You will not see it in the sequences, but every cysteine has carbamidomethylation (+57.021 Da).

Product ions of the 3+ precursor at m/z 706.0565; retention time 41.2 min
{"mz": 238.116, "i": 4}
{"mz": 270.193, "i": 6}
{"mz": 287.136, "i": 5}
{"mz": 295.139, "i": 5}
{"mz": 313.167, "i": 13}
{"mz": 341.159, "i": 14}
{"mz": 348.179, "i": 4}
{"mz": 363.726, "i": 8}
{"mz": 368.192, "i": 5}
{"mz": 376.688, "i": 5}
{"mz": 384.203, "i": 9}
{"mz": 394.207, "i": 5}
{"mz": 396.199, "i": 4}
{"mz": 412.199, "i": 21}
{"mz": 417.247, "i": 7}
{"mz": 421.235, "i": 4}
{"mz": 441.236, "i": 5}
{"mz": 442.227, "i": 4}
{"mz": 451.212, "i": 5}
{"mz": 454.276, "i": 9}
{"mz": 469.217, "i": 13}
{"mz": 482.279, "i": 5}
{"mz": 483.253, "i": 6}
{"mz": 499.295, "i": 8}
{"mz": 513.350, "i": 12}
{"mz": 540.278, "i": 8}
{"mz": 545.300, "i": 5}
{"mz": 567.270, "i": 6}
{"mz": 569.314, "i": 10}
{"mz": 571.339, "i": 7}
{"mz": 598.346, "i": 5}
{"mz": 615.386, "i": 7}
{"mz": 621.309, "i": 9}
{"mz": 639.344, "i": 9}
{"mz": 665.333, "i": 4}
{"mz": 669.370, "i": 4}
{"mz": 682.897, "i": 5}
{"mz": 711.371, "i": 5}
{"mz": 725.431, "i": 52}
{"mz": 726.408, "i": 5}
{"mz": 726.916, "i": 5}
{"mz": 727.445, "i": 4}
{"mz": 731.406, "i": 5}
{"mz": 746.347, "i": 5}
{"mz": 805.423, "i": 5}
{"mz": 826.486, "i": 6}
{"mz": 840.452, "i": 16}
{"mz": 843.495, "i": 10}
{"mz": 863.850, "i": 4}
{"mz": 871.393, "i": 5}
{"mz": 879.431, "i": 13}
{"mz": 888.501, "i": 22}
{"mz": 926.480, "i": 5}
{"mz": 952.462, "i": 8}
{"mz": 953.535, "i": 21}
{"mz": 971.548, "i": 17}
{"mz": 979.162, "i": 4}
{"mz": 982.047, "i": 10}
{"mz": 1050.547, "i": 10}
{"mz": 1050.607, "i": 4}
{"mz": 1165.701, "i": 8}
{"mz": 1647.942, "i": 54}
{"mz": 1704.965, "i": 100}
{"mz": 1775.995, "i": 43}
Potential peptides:
1) GPWAGPVSAGAVILDPDRIPK (prob. 0.99)
Modifications: none
Molecular formula: C97H154N26O27
Precursor mass error: -0.0 ppm
Protein: Ribonuclease HII (rnhB, B8GZ34)
Organism: Caulobacter vibrioides
Stretches of unproven order: G1-W3, P6-V7, A9-A11, P16-D17, R18-K21
Peak assignments:
int RI	270.193
int SAGA	287.136
a3	313.167
b3	341.159
a4	384.203
b4	412.199
b5-H2O	451.212
b5	469.217
int PVSAGA	483.253
y4	513.350
b7	665.333
y13++	682.897
y6	725.431
y14++	726.408
y14++ iso1	726.916
y7	840.452
y18++	888.501
y8	953.535
b12	1050.547
y10	1165.701
y16	1647.942
y17	1704.965
y18	1775.995

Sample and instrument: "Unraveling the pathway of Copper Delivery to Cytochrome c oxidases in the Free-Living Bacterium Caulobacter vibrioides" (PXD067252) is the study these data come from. Sample source (organism): Caulobacter vibrioides NA1000. Sample details: strain: NA1000; material: whole cells. Protein digestion was performed with trypsin. Which instrument? timsTOF Pro.